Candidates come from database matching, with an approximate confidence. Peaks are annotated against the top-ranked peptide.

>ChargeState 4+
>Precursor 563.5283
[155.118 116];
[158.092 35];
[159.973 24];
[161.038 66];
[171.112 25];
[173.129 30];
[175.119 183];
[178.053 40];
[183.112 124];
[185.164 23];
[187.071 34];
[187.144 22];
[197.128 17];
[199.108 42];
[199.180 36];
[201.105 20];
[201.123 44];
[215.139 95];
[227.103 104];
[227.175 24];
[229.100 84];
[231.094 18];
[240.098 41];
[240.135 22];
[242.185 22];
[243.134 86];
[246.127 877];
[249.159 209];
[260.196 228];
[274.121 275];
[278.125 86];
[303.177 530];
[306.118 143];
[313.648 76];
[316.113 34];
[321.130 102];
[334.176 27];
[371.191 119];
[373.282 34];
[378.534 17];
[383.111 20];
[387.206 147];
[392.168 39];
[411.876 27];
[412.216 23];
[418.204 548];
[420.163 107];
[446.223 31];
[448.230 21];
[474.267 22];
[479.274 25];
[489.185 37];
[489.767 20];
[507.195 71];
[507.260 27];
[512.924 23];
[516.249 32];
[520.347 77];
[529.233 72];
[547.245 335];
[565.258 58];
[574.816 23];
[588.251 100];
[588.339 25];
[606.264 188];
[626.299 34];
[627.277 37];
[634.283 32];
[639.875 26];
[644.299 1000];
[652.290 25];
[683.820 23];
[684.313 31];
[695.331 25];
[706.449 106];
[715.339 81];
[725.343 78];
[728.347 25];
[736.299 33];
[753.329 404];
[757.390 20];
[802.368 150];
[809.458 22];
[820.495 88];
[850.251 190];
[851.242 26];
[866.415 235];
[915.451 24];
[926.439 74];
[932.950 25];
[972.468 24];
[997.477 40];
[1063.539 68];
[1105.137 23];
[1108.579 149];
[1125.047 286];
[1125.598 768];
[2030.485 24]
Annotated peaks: 158.092 is y1-NH3; 171.112 is internal-GL; 173.129 is internal-LS-CO; 175.119 is y1; 183.112 is internal-LS-H2O; 199.108 is internal-PE-CO; 199.180 is internal-LL-CO; 201.123 is internal-LS; 215.139 is internal-LE-CO; 227.103 is internal-PE; 227.175 is internal-LL; 242.185 is internal-LK; 243.134 is internal-LE; 246.127 is a2; 274.121 is b2; 303.177 is y3; 313.648 is y6-H2O 2+; 371.191 is internal-LEQ; 387.206 is b3; 418.204 is y4; 446.223 is b11 3+; 512.924 is b13 3+; 516.249 is b4; 529.233 is y5-H2O; 547.245 is y5; 565.258 is internal-PC(cam)HGL; 626.299 is b5-H2O; 627.277 is b5-NH3; 652.290 is internal-PC(cam)HGLS; 715.339 is y7; 757.390 is b6; 802.368 is y8; 915.451 is y9; 932.950 is y17 2+; 972.468 is y10
Call: C(cam)LLEQLKPC(cam)HGLSAPEN(deam)GAR
Certainty: near certain, 99%
Molecular formula: C94H155N29O31S2
Error: -2.0 ppm
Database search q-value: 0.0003
Protein: Seizure protein 6 homolog (SEZ6, Q53EL9)
Neutral mass: 2250.084 Da

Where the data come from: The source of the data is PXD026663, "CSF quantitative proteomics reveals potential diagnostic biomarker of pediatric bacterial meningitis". Sample species: Homo sapiens. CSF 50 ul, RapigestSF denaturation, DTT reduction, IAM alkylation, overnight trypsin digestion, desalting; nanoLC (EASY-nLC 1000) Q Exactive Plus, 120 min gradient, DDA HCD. Proteins were proteolysed with trypsin. Processing: isotope clusters collapsed and converted to charge 1; other peaks left as measured.